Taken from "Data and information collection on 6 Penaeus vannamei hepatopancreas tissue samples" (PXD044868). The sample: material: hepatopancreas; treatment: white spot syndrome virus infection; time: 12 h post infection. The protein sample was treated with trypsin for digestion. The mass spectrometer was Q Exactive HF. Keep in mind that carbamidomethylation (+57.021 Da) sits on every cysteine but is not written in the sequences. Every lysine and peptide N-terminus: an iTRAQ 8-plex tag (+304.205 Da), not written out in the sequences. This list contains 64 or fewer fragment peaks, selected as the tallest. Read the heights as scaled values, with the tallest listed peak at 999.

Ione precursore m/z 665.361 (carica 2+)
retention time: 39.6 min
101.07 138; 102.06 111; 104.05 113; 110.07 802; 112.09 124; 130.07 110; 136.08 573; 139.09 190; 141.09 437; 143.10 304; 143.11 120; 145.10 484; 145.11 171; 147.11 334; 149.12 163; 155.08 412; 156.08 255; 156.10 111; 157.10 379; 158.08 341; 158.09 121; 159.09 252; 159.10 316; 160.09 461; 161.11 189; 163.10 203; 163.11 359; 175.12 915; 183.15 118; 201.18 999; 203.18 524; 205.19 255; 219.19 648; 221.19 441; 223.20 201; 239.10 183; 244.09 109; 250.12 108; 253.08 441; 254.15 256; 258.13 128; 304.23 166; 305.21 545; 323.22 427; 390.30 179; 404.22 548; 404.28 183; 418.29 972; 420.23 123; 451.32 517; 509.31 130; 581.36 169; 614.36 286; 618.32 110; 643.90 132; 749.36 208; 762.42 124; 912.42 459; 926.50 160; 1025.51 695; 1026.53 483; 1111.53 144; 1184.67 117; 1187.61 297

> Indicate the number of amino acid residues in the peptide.
Residue count: 8.

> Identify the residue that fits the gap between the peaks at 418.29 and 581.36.
The gap comes to 163.07. The residue that fits is tyrosine (Y), residue mass 163.06.

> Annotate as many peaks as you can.
418.29 b1, 175.12 y1, 136.08 immonium Y, 404.22 y3, 912.42 y7, 749.36 y6, 390.30 a1, 581.36 b2, 926.50 b5, 101.07 immonium Q, 112.09 immonium R-NH3, 158.09 y1-NH3, 104.05 immonium M, 618.32 y5

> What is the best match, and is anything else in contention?
LYMVDQTR
How sure: almost certain
Competing matches: none close

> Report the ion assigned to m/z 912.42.
Identity of m/z 912.42: y7 - the last 7 residues (YMVDQTR), charge 1+.

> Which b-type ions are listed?
b1, b2 and b5.

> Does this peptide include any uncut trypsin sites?
None were missed.

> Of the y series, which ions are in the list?
y1, y3, y5, y6 and y7.